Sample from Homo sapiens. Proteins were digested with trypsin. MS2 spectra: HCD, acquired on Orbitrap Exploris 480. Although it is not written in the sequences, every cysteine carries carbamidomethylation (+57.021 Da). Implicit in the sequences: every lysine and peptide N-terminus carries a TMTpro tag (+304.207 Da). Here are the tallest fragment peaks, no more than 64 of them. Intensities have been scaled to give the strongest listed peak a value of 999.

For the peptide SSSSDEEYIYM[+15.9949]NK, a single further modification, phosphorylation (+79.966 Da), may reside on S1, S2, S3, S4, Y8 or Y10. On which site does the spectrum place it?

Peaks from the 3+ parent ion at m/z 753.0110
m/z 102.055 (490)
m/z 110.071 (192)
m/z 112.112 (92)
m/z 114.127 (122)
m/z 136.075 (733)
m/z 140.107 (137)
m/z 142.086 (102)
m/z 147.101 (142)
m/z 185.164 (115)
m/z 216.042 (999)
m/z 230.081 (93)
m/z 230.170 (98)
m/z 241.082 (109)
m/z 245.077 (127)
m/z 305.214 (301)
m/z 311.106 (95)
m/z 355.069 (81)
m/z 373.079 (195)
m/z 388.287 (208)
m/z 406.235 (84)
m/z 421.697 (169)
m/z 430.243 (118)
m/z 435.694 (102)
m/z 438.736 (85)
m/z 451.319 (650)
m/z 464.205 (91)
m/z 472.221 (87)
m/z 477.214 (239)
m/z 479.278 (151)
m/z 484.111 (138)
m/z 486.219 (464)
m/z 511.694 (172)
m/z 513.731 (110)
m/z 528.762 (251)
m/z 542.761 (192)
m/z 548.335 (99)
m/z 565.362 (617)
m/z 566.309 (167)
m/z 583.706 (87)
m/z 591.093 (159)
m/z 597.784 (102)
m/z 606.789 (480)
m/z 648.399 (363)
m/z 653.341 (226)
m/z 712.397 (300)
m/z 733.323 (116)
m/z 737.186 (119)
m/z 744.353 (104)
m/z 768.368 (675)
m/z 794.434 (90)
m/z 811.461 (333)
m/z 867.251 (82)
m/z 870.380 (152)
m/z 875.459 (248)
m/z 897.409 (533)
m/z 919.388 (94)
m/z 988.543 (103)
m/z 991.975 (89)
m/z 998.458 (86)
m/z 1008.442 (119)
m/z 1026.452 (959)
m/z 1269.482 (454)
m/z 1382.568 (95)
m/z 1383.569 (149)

It sits on Y8: SSSSDEEY[+79.9663]IYM[+15.9949]NK. Putting the modification on Y8 matches y4 at 875.459, y5 at 988.543 and b8 at 1269.482; putting it on Y10 does not. Agreement with b5 at 768.368, b6 at 897.409 and b7 at 1026.452 is found for Y8 but not for S4. The ions b5 at 768.368, b6 at 897.409 and b7 at 1026.452 fit Y8 and not S3.

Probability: 99%
Matched peaks: y1 at 451.319; y2 at 565.362; y3 at 712.397; y4 at 875.459; y5 at 988.543; b2 at 479.278; b3 at 566.309; b4 at 653.341; b5 at 768.368; b6 at 897.409; b7 at 1026.452; b8 at 1269.482; b9 at 1382.568; y2-NH3 at 548.335; y3-CH4SO at 648.399; y4-CH4SO at 811.461; b7-H2O at 1008.442; a7 at 998.458; DE internal at 245.077; YM[+15.9949] internal at 311.106; EY[+79.9663]-H2O internal at 355.069; EY[+79.9663] internal at 373.079; immonium E at 102.055; immonium Y at 136.075; immonium Y(ph) at 216.042; intact tag at 305.214; b9 isotope at 1383.569